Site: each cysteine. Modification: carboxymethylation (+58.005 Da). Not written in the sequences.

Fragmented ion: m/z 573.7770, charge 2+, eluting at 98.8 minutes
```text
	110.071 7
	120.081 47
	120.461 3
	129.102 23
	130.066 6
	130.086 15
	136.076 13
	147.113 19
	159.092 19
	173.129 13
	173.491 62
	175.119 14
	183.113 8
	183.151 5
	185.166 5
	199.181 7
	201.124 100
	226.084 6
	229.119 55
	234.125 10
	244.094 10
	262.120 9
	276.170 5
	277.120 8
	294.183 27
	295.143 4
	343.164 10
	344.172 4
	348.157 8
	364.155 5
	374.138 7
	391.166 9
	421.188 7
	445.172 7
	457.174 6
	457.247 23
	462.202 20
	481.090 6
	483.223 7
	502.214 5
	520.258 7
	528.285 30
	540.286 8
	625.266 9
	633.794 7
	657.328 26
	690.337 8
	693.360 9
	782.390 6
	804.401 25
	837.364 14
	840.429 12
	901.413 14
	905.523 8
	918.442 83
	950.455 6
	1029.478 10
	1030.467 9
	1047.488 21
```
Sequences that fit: {"VENFEAYFK": "very strong, 99%"}
Mods: none | Mass error: +0.1 ppm | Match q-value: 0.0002 | From protein: Receptor-type tyrosine-protein phosphatase eta (PTPRJ, Q12913) | Location: 1023-1031 | Species: Homo sapiens | Order not fixed by the main ion series: none
Fragment annotation:
imm(F)	120.081
y1-H2O	129.102
y1-NH3	130.086
imm(Y)	136.076
y1	147.113
a2	201.124
internal EN-H2O	226.084
b2	229.119
internal NF-CO	234.125
internal EN	244.094
internal NF	262.120
y2-H2O	276.170
internal FE	277.120
y2	294.183
b3	343.164
internal FEA	348.157
internal EAY	364.155
internal ENF	391.166
y3	457.247
internal NFEA	462.202
y4	528.285
y5	657.328
y6	804.401
y7-NH3	901.413
y7	918.442
y8-H2O	1029.478
y8-NH3	1030.467
y8	1047.488

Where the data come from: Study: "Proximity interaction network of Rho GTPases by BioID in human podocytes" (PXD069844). Taxon: Homo sapiens. BioID proximity labelling in immortalized human podocytes with BirA-tagged RhoA, Rac1 and Cdc42 baits. Baits cover wild-type, nucleotide-free and constitutively active forms to map interactors of each nucleotide state. Experimental condition: material: immortalized podocytes, streptavidin pulldown; treatment: BioID bait Rac1; genotype: wild type. Protease used: trypsin. Spectrometer: Orbitrap Fusion.